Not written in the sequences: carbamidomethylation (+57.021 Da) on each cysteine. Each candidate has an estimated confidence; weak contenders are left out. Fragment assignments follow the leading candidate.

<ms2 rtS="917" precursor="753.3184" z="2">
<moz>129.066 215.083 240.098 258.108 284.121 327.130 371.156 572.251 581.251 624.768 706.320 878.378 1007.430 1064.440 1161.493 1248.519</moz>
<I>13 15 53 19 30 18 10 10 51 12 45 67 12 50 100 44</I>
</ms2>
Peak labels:
ion	m/z
y8	878.378
y10	1064.440
y11	1161.493
y11++	581.251
y12	1248.519
y12++	624.768
b2	258.108
y11-H2O++	572.251
b2-H2O	240.098
b3-H2O	327.130
internal-PGE	284.121
internal-SPGE	371.156
Proposed peptide: EQSPGEGDGNCVTR
Reliability: strong
Modified residues: only the fixed ones; Calculated mass: 1504.6212 Da; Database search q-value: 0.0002; Measured neutral mass: 1504.622 Da; Peptide ends: one end was not made by the enzyme

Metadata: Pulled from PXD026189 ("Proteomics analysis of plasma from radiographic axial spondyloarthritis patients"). Derived from Homo sapiens. Experimental condition: material: depleted plasma; treatment: adalimumab; clinical group: axial spondyloarthritis, non-responder. The protease used was trypsin. Instrument = Q Exactive HF.